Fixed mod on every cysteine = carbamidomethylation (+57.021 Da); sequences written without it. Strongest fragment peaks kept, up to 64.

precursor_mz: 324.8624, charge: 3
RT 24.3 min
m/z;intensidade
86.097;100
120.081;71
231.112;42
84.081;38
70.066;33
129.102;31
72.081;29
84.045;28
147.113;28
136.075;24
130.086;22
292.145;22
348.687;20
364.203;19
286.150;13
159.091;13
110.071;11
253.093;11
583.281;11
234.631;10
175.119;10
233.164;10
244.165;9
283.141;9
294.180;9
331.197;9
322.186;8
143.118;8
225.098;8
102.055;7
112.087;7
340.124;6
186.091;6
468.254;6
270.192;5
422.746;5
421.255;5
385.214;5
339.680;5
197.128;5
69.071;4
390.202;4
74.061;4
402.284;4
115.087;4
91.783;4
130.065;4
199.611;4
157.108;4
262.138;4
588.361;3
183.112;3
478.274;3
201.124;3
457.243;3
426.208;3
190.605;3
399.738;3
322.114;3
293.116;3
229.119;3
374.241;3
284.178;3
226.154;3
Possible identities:
1) REVWRVK 0.99
Modifications: none
Chemical formula: C44H73N15O10
Calculated monoisotopic mass: 971.5665 Da
Protein: Small ribosomal subunit protein uS4 (Rps9, Q6ZWN5)
Position in protein: 41-47
Residues whose order the peaks leave open: R1-E2
Fragment matches: 72.081 = V immonium; 74.061 = y1++; 84.045 = E-H2O immonium; 84.081 = K-NH3 immonium; 102.055 = E immonium; 112.087 = R-NH3 immonium; 129.102 = y1-H2O; 130.086 = y1-NH3; 147.113 = y1; 159.091 = W immonium; 286.150 = b2; 364.203 = b5++; 399.738 = y6-H2O++; 402.284 = y3; 588.361 = y4
Apparently also in the isolation window: EFIDHSPK [z=3] - 244.165 = y2; 331.197 = y3; 390.202 = b3; 468.254 = y4; 583.281 = y5

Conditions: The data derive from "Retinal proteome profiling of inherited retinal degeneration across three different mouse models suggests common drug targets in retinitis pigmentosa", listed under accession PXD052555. The sample was obtained from Mus musculus. Retinal proteomes of inherited retinal degeneration mouse models were compared with age- and sex-matched wild-type mice to find shared disease pathways and possible drug targets in retinitis pigmentosa. This set holds the rd10 cohort reared in darkness to postnatal day 28, then moved to cyclic light and sampled at postnatal day 38, with 6 rd10 and 6 wild-type retinas analysed by data-dependent acquisition. Experimental condition: material: retina; genotype: Pde6b rd10 homozygous; health: retinitis pigmentosa model; time: postnatal day 38; setting: dark rearing to postnatal day 28, then cyclic light rearing for 9 days; sex: male. Peptides were produced with trypsin as the protease. Acquired on Q Exactive with HCD.